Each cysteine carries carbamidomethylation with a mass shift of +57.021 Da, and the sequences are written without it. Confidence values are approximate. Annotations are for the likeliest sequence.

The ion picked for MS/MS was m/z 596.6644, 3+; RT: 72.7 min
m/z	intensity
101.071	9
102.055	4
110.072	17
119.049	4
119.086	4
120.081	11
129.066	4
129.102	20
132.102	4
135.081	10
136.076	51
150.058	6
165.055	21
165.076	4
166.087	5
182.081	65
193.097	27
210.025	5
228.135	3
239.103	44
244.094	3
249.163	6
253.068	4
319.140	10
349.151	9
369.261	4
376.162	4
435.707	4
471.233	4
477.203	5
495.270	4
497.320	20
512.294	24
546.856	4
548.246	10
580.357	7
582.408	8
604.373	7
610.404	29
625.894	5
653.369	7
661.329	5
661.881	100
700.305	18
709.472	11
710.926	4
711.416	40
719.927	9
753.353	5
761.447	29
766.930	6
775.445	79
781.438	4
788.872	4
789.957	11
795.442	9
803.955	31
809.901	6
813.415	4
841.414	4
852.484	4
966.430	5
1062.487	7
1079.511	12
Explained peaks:
661.881: b11++
775.445: b13++
182.081: y1
136.076: Imm-Y
239.103: y2
711.416: b12++
803.955: b14++
610.404: b5
497.320: b4
1079.511: y9
120.081: b2-NH3++
709.472: b6
101.071: Imm-Q
349.151: y3-H2O
795.442: b14-NH3++
582.408: a5
1062.487: y9-NH3
604.373: b10++
653.369: b11-NH3++
766.930: b13-NH3++
249.163: b4++
966.430: y8
369.261: b3
546.856: b9++
228.135: internal-IN
Best candidate: RVIQIVINRDDVQGY
ID confidence: very strong
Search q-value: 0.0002
Protein: AP-2 complex subunit alpha-2 (AP2A2, O94973)
Protein positions: 463-477
Species: Homo sapiens
Precursor neutral mass: 1786.971 Da
Order not fixed by the main ion series: R1-I3, N8-R9

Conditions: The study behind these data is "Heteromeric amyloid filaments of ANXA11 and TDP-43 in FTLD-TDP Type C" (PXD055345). Sample organism: Homo sapiens. Cleavage enzyme: chymotrypsin. Run on Q Exactive Plus, fragmented with HCD.